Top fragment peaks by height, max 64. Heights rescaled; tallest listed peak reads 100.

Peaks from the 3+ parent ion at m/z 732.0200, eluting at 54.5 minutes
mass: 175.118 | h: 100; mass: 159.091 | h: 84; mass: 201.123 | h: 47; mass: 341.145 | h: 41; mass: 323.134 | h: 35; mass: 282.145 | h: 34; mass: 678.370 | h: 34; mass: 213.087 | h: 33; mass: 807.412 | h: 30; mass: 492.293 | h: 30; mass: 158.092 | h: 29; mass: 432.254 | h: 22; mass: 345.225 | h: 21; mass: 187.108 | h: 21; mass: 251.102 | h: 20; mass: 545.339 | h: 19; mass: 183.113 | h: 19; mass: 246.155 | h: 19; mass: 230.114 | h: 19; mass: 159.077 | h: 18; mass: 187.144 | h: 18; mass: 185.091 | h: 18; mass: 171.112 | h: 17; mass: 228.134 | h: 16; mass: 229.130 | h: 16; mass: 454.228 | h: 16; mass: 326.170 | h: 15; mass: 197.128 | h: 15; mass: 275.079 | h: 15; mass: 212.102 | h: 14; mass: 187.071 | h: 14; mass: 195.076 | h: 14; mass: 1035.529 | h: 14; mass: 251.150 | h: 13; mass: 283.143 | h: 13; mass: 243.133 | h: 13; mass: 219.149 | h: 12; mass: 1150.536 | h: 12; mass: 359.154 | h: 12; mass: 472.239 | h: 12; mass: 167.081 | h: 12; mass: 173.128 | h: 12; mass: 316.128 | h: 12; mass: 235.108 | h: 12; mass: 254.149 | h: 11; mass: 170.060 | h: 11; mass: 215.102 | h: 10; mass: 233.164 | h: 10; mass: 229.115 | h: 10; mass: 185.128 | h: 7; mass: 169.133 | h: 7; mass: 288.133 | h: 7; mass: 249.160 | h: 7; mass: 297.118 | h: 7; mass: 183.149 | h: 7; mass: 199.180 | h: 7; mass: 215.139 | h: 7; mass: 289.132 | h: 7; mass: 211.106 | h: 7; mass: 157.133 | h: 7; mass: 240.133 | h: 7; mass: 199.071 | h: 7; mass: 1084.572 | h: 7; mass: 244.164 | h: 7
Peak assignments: y1 at 175.118; y2 at 246.155; y3 at 345.225; y4 at 492.293; y5 at 678.370; y6 at 807.412; y8 at 1035.529; b3 at 359.154; b4 at 472.239; y1-NH3 at 158.092; y2-NH3 at 229.130; b2-H2O at 213.087; b3-H2O at 341.145; b4-H2O at 454.228; internal AL-CO at 157.133; internal VA at 171.112; internal AL at 185.128; internal TQ-H2O at 212.102; internal IE-CO at 215.139; internal TQ at 230.114; internal IE at 243.133; internal EW-CO at 288.133; internal EW at 316.128; imm. W at 159.091
Top candidate: ETQILN[+0.9840]C[+57.0215]ALDDIEWFVAR, probability 0.95
Formula: C97H148N24O32S
Calculated mass: 2193.0412 Da
Error: -1.4 ppm
Explained intensity: 51%
Source protein: Epidermal growth factor receptor kinase substrate 8-like protein 2 (EPS8L2, Q9H6S3)
Species: Homo sapiens
Precursor neutral mass: 2193.038 Da

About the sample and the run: The sample was taken from Homo sapiens. Sample details: material: urinary exosomes. The peptides result from digestion with trypsin. Fragmentation: HCD.